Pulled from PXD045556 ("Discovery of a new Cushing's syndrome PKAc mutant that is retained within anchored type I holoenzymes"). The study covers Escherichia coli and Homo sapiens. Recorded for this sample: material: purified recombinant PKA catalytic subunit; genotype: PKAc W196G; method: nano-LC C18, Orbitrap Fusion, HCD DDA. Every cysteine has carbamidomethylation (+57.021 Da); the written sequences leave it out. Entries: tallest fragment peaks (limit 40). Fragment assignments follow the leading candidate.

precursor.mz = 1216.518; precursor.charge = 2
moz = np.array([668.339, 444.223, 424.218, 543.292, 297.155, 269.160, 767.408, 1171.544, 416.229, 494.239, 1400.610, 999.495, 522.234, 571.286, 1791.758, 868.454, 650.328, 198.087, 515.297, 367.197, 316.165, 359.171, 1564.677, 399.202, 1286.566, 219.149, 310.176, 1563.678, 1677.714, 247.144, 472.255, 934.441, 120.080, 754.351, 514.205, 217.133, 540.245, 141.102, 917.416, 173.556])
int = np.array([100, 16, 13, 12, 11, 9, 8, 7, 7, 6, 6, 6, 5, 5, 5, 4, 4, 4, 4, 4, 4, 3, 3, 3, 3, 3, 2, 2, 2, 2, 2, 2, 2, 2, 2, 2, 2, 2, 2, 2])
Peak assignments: 310.18 y2 +YK, 367.20 y3 +G, 424.22 y4 +G, 571.29 y5 +F, 668.34 y6 +P, 767.41 y7 +V, 868.45 y8 +T, 999.50 y9 +M, 1171.54 y11 +GD, 1286.57 y12 +D, 1400.61 y13 +N, 1563.68 y14 +Y, 1677.71 y15 +N, 1791.76 y16 +N, 198.09 b3-H3PO4, 297.16 b4-H3PO4, 444.22 b5-H3PO4, 543.29 b6-H3PO4, 934.44 b9-H3PO4, 219.15 internal VF-CO, 247.14 internal VF, 359.17 internal PFGG, 522.23 internal PFGGY, 120.08 imm. F, 1564.68 y14 13C
Potential peptides:
  AGS[+79.9663]VFVNNYNDGDMTVPFGGYK, 99%
Mods: phosphorylation on S3
Monoisotopic mass: 2431.0192 Da
Matched intensity: 81%
Neutral mass: 2431.021 Da
Order not shown by the fragments: A1-V6, G12-D13, Y21-K22